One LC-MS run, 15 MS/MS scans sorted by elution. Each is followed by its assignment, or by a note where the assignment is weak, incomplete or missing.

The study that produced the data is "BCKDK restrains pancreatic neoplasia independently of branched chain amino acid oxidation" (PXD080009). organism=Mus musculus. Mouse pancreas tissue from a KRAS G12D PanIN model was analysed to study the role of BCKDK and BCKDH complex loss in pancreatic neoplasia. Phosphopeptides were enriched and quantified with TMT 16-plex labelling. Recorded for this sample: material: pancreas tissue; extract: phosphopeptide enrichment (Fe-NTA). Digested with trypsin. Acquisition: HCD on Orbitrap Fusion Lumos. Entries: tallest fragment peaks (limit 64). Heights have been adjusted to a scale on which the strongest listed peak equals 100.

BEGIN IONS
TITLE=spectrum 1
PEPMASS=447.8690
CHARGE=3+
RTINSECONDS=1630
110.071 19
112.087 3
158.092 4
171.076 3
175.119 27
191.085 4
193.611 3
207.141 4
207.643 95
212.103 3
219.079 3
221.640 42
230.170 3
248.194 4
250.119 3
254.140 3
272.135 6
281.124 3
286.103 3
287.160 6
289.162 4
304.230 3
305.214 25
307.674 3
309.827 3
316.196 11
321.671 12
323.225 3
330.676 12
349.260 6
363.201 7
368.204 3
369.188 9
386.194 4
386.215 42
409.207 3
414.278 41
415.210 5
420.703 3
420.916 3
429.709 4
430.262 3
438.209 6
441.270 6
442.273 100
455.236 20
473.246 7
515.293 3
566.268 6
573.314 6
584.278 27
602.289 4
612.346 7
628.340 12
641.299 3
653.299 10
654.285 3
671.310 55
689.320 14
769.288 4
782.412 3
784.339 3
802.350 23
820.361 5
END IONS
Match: (+304.21)-HMS(+79.97)ESPNR
Posterior probability: 0.85
Next best: (+304.21)-HMSES(+79.97)PNR (prob. 0.15)
These differ only in where the modification sits.
Marked peaks, taking the likeliest candidate:
110.071  Imm-H
112.087  Imm-R-NH3
158.092  y1-NH3
175.119  y1
193.611  y3^2+
212.103  internal PN
221.640  b1^2+
272.135  y2-NH3
287.160  b2^2+
289.162  y2
305.214  whole tag
321.671  b3-H3PO4^2+
368.204  y3-H2O
369.188  y3-NH3
386.194  b4-H3PO4^2+
386.215  y3
414.278  a1
415.210  precursor-H3PO4^3+
429.709  b5-H3PO4^2+
442.273  b1
455.236  y4-H2O
473.246  y4
573.314  b2
584.278  y5-H2O
602.289  y5
671.310  y6-H3PO4
769.288  y6
802.350  y7-H3PO4

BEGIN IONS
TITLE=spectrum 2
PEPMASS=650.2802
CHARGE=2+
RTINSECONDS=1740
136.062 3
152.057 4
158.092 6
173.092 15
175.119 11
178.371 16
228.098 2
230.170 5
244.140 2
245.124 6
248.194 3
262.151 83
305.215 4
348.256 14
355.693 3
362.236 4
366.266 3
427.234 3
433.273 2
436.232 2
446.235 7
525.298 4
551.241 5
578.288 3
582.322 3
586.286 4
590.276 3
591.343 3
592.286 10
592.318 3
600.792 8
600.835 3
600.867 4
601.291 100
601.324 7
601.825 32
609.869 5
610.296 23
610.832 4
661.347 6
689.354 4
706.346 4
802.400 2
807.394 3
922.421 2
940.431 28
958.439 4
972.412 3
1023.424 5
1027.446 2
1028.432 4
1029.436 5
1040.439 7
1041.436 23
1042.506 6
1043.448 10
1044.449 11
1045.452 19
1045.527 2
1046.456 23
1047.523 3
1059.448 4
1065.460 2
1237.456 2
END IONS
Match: (+304.21)-GYGS(+79.97)SSDSR
Posterior probability: 0.95
Marked peaks:
158.092  y1-NH3
175.119  y1
244.140  y2-H2O
245.124  y2-NH3
262.151  y2
305.215  whole tag
362.236  b1
525.298  b2
551.241  y5
582.322  b3
601.291  precursor-H3PO4^2+
940.431  b7-H3PO4

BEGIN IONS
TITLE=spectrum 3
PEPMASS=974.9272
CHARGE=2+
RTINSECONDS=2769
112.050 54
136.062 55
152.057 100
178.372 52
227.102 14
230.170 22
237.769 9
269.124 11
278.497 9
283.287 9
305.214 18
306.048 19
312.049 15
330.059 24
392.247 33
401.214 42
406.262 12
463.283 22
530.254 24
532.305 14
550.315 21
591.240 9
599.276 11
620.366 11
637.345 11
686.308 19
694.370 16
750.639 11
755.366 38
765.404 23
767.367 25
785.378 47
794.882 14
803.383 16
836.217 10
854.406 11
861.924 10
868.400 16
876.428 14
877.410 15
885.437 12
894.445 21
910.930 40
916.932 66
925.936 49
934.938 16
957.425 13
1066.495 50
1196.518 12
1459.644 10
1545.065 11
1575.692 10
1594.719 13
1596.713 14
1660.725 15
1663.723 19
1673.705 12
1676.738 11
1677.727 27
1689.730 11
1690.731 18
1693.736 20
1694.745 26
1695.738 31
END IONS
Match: (+304.21)-SASSGAEGDVSS(+79.97)EREP
Posterior probability: 0.80
Next best: (+304.21)-SASSGAEGDVS(+79.97)SEREP (prob. 0.15)
These differ only in where the modification sits.
Marked peaks, taking the likeliest candidate:
227.102  y2-H2O
305.214  whole tag
392.247  b1
401.214  y3
463.283  b2
530.254  y4
532.305  b3-H2O
550.315  b3
599.276  y5-H3PO4
637.345  b4
686.308  y6-H3PO4
694.370  b5
765.404  b6
785.378  y7-H3PO4
868.400  b15-H3PO4^2+
876.428  b7-H2O
894.445  b7
925.936  precursor-H3PO4^2+
957.425  y9-H3PO4
1066.495  b9

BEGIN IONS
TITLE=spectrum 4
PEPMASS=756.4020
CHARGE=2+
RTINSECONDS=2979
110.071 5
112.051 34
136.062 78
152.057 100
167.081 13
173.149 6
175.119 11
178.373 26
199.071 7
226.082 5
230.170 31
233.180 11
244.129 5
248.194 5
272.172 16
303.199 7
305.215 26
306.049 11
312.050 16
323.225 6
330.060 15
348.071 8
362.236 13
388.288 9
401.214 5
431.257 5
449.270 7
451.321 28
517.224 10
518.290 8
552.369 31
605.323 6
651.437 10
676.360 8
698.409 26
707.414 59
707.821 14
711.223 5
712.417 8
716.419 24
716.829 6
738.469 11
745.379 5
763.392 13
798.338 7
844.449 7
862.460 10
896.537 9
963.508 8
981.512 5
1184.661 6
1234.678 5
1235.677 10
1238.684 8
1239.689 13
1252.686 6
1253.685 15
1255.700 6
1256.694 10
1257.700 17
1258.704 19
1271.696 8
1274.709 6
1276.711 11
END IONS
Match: (+304.21)-GSS(+79.97)SASVTK(+304.21)
Posterior probability: 0.90
Next best: (+304.21)-GS(+79.97)SSASVTK(+304.21) (prob. 0.05)
These differ only in where the modification sits.
Marked peaks, taking the likeliest candidate:
305.215  whole tag
362.236  b1
431.257  b2-H2O
449.270  b2
451.321  y1
518.290  b3-H3PO4
552.369  y2
605.323  b4-H3PO4
651.437  y3
676.360  b5-H3PO4
707.414  precursor-H3PO4^2+
738.469  y4
763.392  b6-H3PO4
862.460  b7-H3PO4
896.537  y6
963.508  b8-H3PO4

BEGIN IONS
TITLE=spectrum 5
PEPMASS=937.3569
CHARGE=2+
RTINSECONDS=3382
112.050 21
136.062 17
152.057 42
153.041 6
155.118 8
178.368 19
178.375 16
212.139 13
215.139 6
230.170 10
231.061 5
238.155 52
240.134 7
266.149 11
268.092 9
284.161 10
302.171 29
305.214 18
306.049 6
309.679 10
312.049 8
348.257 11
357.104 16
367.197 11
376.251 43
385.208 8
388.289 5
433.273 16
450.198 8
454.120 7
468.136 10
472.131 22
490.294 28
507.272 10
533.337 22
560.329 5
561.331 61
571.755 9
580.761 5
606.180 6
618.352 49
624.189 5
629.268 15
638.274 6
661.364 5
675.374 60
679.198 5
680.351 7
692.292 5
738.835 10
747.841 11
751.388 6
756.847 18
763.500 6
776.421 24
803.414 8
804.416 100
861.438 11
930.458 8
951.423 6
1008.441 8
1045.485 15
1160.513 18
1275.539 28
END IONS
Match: (+304.21)-AGGAGGEGS(+79.97)DDDTS(+79.97)LT
Posterior probability: 0.75
Next best: (+304.21)-AGGAGGEGS(+79.97)DDDT(+79.97)SLT (prob. 0.10); (+304.21)-AGGAGGEGS(+79.97)DDDTSLT(+79.97) (prob. 0.10)
These differ only in where the modification sits.
Marked peaks, taking the likeliest candidate:
215.139  y2-H2O
231.061  internal DD
302.171  y3-H3PO4
305.214  whole tag
348.257  a1
376.251  b1
433.273  b2
490.294  b3
533.337  a4
561.331  b4
618.352  b5
675.374  b6
776.421  a7
804.416  b7
861.438  b8
930.458  b9-H3PO4
1045.485  b10-H3PO4
1160.513  b11-H3PO4
1275.539  b12-H3PO4

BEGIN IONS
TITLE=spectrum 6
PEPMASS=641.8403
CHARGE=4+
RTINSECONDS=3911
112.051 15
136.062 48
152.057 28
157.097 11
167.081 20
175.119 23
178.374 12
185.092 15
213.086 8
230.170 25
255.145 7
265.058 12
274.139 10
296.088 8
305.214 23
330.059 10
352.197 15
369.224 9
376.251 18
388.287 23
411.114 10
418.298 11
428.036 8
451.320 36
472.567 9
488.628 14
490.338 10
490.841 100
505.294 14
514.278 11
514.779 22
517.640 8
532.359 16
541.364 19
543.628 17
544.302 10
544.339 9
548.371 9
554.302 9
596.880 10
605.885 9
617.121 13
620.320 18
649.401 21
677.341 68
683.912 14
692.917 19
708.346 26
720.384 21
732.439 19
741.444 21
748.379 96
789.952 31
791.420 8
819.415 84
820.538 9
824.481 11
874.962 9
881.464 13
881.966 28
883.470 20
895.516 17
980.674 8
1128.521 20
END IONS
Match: (+304.21)-AEDGAAPS(+79.97)PSSETPK(+304.21)K(+304.21)
Posterior probability: 0.80
Next best: (+304.21)-AEDGAAPSPS(+79.97)SETPK(+304.21)K(+304.21) (prob. 0.10)
These differ only in where the modification sits.
Marked peaks, taking the likeliest candidate:
157.097  internal PS-CO
167.081  internal PS-H2O
185.092  internal PS
265.058  internal PS(+79.97)
305.214  whole tag
376.251  b1
451.320  y1
490.841  y3^2+
505.294  b2
532.359  y4-H2O^2+
541.364  y4^2+
596.880  y5-H2O^2+
605.885  y5^2+
620.320  b3
649.401  y6^2+
677.341  b4
683.912  y7-H2O^2+
692.917  y7^2+
720.384  a5
732.439  y8-H2O^2+
741.444  y8^2+
748.379  b5
791.420  a6
819.415  b6
824.481  y10-H3PO4^2+
895.516  y12-H3PO4^2+
980.674  y3

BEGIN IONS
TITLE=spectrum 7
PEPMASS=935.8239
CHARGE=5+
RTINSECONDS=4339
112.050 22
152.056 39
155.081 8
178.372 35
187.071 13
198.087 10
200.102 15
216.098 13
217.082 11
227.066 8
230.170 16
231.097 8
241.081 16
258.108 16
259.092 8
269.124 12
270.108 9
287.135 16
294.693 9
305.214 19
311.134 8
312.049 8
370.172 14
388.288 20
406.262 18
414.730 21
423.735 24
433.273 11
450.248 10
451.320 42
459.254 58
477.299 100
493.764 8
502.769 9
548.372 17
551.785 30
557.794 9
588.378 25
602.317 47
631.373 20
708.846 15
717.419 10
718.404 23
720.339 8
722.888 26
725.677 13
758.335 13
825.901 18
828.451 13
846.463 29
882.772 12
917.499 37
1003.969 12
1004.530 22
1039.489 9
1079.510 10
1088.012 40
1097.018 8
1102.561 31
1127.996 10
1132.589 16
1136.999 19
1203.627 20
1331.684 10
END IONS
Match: (+304.21)-TAPGSQASQAQLGEAAGSASETPAGTES(+79.97)PHSSAS(+79.97)PC(+57.02)QEHK(+304.21)
Posterior probability: 0.20
Next best: (+304.21)-TAPGSQASQAQLGEAAGSASET(+79.97)PAGTESPHSSAS(+79.97)PC(+57.02)QEHK(+304.21) (prob. 0.15); (+304.21)-TAPGSQASQAQLGEAAGSASETPAGTES(+79.97)PHSS(+79.97)ASPC(+57.02)QEHK(+304.21) (prob. 0.10); (+304.21)-TAPGSQASQAQLGEAAGS(+79.97)ASETPAGTESPHSSAS(+79.97)PC(+57.02)QEHK(+304.21) (prob. 0.05)
These differ only in where the modification sits.
Marked peaks, taking the likeliest candidate:
155.081  internal PG
187.071  internal GE
198.087  internal SQ-H2O
200.102  internal QA
216.098  internal SQ
217.082  internal SE
231.097  internal ET
258.108  internal QE
269.124  internal SQA-H2O
287.135  internal SQA
294.693  y2^2+
305.214  whole tag
370.172  internal PGSQ
406.262  b1
414.730  y4-NH3^2+
451.320  y1
477.299  b2
551.785  y6^2+
588.378  y2
631.373  b4
708.846  y10-H3PO4^2+
717.419  y3
718.404  b5
825.901  y12-H3PO4^2+
828.451  b6-H2O
846.463  b6
917.499  b7
1004.530  b8
1102.561  y6
1132.589  b9
1136.999  y18-H3PO4^2+
1203.627  b10
1331.684  b11

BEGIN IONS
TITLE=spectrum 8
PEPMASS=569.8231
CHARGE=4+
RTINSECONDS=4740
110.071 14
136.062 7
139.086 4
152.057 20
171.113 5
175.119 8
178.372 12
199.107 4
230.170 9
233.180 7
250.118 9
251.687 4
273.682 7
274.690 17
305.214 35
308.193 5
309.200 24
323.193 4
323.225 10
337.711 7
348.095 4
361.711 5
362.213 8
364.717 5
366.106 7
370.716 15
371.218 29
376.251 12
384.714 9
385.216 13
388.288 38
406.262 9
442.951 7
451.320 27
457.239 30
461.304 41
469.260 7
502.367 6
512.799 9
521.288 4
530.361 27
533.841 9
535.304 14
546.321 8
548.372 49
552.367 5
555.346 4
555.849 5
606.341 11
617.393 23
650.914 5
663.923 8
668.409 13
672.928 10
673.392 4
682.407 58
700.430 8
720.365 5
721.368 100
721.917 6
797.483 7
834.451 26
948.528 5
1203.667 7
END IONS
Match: (+304.21)-TEADLPK(+304.21)PTS(+79.97)PK(+304.21)
Posterior probability: 0.99
Marked peaks:
171.113  internal PT-CO
199.107  internal PT
274.690  y2^2+
305.214  whole tag
309.200  y3-H3PO4^2+
348.095  internal PTS(+79.97)-H2O
366.106  internal PTS(+79.97)
406.262  b1
451.320  y1
457.239  y5^2+
530.361  y2-H2O
535.304  b2
548.372  y2
606.341  b3
617.393  y3-H3PO4
672.928  y7-H3PO4^2+
673.392  y6^2+
682.407  b7^2+
721.368  b4
721.917  y7^2+
834.451  b5

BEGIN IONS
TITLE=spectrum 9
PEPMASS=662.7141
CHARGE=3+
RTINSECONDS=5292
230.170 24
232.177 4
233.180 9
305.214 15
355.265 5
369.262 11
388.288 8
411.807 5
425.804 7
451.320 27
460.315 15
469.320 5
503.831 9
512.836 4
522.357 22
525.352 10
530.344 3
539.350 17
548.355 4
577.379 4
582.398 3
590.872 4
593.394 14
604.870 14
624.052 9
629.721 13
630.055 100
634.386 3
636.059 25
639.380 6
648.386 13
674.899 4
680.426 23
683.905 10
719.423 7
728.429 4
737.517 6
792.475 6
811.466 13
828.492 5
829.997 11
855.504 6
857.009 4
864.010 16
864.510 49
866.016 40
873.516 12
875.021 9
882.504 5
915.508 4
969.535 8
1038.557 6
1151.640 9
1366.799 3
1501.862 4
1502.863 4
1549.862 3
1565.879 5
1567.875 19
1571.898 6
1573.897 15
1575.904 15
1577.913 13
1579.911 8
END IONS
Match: (+304.21)-K(+304.21)LS(+79.97)SAMSAAK(+304.21)
Posterior probability: 0.90
Next best: (+304.21)-K(+304.21)LSS(+79.97)AMSAAK(+304.21) (prob. 0.10)
These differ only in where the modification sits.
Marked peaks, taking the likeliest candidate:
305.214  whole tag
369.262  b1^2+
425.804  b2^2+
451.320  y1
460.315  b3-H3PO4^2+
503.831  b4-H3PO4^2+
522.357  y2
539.350  b5-H3PO4^2+
593.394  y3
604.870  b6-H3PO4^2+
630.055  precursor-H3PO4^3+
648.386  b7-H3PO4^2+
680.426  y4
683.905  b8-H3PO4^2+
719.423  b9-H3PO4^2+
737.517  b1
811.466  y5
882.504  y6
969.535  y7
1038.557  y8-H3PO4
1151.640  y9-H3PO4
1366.799  b8-H3PO4

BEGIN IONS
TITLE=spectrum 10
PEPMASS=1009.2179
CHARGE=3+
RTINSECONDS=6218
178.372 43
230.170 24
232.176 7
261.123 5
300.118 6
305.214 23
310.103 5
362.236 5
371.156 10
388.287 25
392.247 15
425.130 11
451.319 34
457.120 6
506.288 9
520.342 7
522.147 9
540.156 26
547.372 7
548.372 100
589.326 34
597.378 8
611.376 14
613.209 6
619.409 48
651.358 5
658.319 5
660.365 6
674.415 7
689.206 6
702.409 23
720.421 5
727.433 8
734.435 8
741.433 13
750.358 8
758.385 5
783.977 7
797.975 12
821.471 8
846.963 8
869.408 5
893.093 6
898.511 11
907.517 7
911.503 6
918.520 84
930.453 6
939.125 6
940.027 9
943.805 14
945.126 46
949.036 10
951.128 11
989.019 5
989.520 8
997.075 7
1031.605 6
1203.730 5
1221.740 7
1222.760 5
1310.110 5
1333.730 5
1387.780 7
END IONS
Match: (+304.21)-SNT(+79.97)ISK(+304.21)PYISNTLPSDAPK(+304.21)
Posterior probability: 0.50
Next best: (+304.21)-SNTIS(+79.97)K(+304.21)PYISNTLPSDAPK(+304.21) (prob. 0.50)
These differ only in where the modification sits.
Marked peaks, taking the likeliest candidate:
261.123  internal PY
300.118  internal PSD
305.214  whole tag
371.156  internal PSDA
392.247  b1
451.319  y1
506.288  b2
520.342  internal SK(+304.21)
548.372  y2
589.326  b3-H3PO4
611.376  b6-H3PO4^2+
619.409  y3
651.358  b6-H2O^2+
660.365  b6^2+
702.409  b4-H3PO4
734.435  y4
741.433  b8-H3PO4^2+
797.975  b9-H3PO4^2+
821.471  y5
846.963  b9^2+
869.408  b5-H2O
898.511  b11-H3PO4^2+
918.520  y6
949.036  b12-H3PO4^2+
989.019  b12-H2O^2+
989.520  b12-NH3^2+
1031.605  y7
1221.740  b6-H3PO4
1333.730  y10

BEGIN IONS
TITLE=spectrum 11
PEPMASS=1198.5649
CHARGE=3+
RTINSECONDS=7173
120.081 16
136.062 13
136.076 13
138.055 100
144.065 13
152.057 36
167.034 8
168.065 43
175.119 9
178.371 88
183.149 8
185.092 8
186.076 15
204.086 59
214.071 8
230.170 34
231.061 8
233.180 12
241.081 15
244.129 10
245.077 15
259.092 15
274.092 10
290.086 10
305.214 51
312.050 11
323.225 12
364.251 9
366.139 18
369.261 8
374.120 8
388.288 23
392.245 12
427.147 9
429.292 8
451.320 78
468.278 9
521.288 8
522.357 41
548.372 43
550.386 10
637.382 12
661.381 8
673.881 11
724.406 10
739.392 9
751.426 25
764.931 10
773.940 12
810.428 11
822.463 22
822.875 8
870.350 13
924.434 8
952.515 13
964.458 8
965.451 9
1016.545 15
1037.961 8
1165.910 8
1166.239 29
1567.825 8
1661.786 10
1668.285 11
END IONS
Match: (+304.21)-SNS(+79.97)FSDEREFSAPSTPTGTLEFAGGDAK(+304.21)
Posterior probability: 0.30
Next best: (+304.21)-SNSFS(+79.97)DEREFSAPSTPTGTLEFAGGDAK(+304.21) (prob. 0.20); (+304.21)-SNSFSDEREFSAPST(+79.97)PTGTLEFAGGDAK(+304.21) (prob. 0.20); (+304.21)-SNSFSDEREFSAPS(+79.97)TPTGTLEFAGGDAK(+304.21) (prob. 0.10)
These differ only in where the modification sits.
Marked peaks, taking the likeliest candidate:
120.081  Imm-F
305.214  whole tag
364.251  a1
392.245  b1
451.320  y1
522.357  y2
637.382  y3
751.426  y5
822.463  y6
924.434  b6-H3PO4
1165.910  precursor-H3PO4^3+
1166.239  precursor-H3PO4^3+ isotope
1567.825  y13

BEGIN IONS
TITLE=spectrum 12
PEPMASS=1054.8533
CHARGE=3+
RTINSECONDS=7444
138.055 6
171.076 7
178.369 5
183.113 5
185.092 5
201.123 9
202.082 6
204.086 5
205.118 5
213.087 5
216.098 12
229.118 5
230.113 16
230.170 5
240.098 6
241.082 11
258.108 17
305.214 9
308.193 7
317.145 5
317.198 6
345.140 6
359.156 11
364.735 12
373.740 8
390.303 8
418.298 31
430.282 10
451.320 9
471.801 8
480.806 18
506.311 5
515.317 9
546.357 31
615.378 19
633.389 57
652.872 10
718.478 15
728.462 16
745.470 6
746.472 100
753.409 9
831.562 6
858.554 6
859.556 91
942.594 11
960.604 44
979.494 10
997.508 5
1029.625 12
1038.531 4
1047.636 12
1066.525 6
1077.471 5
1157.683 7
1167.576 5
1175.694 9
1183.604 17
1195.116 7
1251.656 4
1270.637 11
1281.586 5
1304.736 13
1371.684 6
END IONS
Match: (+304.21)-LQSLLTSQENSSTTSPARNS(+79.97)LTQEVS
Posterior probability: 0.85
Next best: (+304.21)-LQSLLTSQENSSTTS(+79.97)PARNSLTQEVS (prob. 0.10)
These differ only in where the modification sits.
Marked peaks, taking the likeliest candidate:
183.113  internal SL-H2O
185.092  internal SP
201.123  internal SL
202.082  internal NS
205.118  y2
216.098  internal QS
229.118  internal EV
230.113  internal TQ
240.098  internal QE-H2O
258.108  internal QE
305.214  whole tag
317.145  internal TSQ
345.140  internal SQE
359.156  internal TQE
390.303  a1
418.298  b1
546.357  b2
615.378  b3-H2O
633.389  b3
718.478  a4
728.462  b4-H2O
746.472  b4
831.562  a5
859.556  b5
942.594  b6-H2O
960.604  b6
1029.625  b7-H2O
1047.636  b7
1157.683  b8-H2O
1175.694  b8
1183.604  y11-H3PO4
1195.116  b20-H3PO4^2+
1251.656  b21-H3PO4^2+
1270.637  y12-H3PO4
1281.586  y11
1304.736  b9
1371.684  y13-H3PO4

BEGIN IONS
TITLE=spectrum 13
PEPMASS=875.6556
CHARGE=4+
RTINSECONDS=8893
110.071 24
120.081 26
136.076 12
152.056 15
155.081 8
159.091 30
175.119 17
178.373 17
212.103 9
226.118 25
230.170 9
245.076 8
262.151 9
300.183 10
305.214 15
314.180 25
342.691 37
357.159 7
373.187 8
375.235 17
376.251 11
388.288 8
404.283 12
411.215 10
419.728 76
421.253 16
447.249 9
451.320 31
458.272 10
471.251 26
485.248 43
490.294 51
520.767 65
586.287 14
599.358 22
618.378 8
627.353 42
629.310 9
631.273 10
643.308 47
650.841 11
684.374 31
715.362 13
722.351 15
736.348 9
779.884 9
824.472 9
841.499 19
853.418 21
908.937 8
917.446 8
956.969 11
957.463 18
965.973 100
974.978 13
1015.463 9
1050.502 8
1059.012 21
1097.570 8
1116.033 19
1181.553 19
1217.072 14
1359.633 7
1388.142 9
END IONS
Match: (+304.21)-ANHGPGMAMNWPQFEEWSADLNRT(+79.97)LSR
Posterior probability: 0.95
Marked peaks:
110.071  Imm-H
120.081  Imm-F
155.081  internal GP
159.091  Imm-W
175.119  y1
212.103  internal GPG
226.118  internal PQ
262.151  y2
305.214  whole tag
314.180  b3^2+
342.691  b4^2+
357.159  internal PGMA
373.187  internal PQF
375.235  y3
376.251  b1
411.215  b6-NH3^2+
419.728  b6^2+
421.253  y7-H3PO4^2+
458.272  y4-H3PO4
485.248  b7^2+
490.294  b2
520.767  b8^2+
586.287  b9^2+
599.358  a3
627.353  b3
631.273  internal PQFEE
643.308  b10^2+
650.841  y11-H3PO4^2+
684.374  b4
715.362  y12-H3PO4^2+
736.348  b11^2+
779.884  y13-H3PO4^2+
841.499  y7-H3PO4
853.418  y14-H3PO4^2+
917.446  y15-H3PO4^2+
965.973  y16-H3PO4^2+
1059.012  y17-H3PO4^2+
1116.033  y18-H3PO4^2+
1181.553  y19-H3PO4^2+
1217.072  y20-H3PO4^2+
1359.633  y23-H3PO4^2+
1388.142  y24-H3PO4^2+

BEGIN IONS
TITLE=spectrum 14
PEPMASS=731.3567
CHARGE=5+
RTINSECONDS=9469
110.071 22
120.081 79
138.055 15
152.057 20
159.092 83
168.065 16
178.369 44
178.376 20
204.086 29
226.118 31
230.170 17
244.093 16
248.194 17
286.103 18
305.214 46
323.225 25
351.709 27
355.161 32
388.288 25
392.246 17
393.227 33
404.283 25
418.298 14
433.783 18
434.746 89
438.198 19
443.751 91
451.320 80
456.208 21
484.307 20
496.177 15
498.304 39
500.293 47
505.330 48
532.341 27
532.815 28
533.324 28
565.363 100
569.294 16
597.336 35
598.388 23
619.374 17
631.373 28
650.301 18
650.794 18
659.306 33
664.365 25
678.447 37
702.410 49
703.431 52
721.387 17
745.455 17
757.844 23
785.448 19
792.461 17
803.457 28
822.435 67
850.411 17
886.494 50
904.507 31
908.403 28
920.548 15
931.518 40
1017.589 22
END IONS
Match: (+304.21)-VEMGTS(+79.97)SQNDVDMSWIPQETLNQINK(+304.21)
Posterior probability: 0.45
Next best: (+304.21)-VEMGTSS(+79.97)QNDVDMSWIPQETLNQINK(+304.21) (prob. 0.25); (+304.21)-VEMGTSSQNDVDMSWIPQET(+79.97)LNQINK(+304.21) (prob. 0.10); (+304.21)-VEMGTSSQNDVDMS(+79.97)WIPQETLNQINK(+304.21) (prob. 0.05)
These differ only in where the modification sits.
Marked peaks, taking the likeliest candidate:
159.092  Imm-W
305.214  whole tag
355.161  internal PQE
404.283  b1
451.320  y1
456.208  internal PQET
505.330  a2
533.324  b2
565.363  y2
569.294  internal PQETL
664.365  b3
678.447  y3
721.387  b4
792.461  y11-H2O^2+
822.435  b5
920.548  y5

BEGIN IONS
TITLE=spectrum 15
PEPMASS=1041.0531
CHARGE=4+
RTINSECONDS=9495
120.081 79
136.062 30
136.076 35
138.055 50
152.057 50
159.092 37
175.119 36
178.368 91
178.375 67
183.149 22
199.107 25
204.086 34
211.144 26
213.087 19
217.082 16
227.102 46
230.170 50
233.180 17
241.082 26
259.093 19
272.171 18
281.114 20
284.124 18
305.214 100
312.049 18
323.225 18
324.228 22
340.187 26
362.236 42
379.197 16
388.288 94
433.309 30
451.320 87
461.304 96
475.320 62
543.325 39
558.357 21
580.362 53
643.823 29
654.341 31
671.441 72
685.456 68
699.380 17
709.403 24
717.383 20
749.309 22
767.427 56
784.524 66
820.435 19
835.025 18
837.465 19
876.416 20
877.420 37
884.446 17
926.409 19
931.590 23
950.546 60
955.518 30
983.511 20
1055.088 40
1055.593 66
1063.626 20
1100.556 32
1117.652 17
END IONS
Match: (+304.21)-GVPIIFADELDDSK(+304.21)PPPSSS(+79.97)M(+15.99)PLILQEEK(+304.21)
Posterior probability: 0.35
Next best: (+304.21)-GVPIIFADELDDSK(+304.21)PPPS(+79.97)SSM(+15.99)PLILQEEK(+304.21) (prob. 0.30); (+304.21)-GVPIIFADELDDSK(+304.21)PPPSS(+79.97)SM(+15.99)PLILQEEK(+304.21) (prob. 0.30)
These differ only in where the modification sits.
Marked peaks, taking the likeliest candidate:
120.081  Imm-F
305.214  whole tag
324.228  internal PII
362.236  b1
379.197  internal PPPS
433.309  a2
451.320  y1
461.304  b2
558.357  b3
580.362  y2
671.441  b4
709.403  y3
784.524  b5
820.435  y4-NH3
837.465  y4
931.590  b6
950.546  y5
1055.088  b14^2+
1055.593  b14^2+ isotope
1063.626  y6
1117.652  b8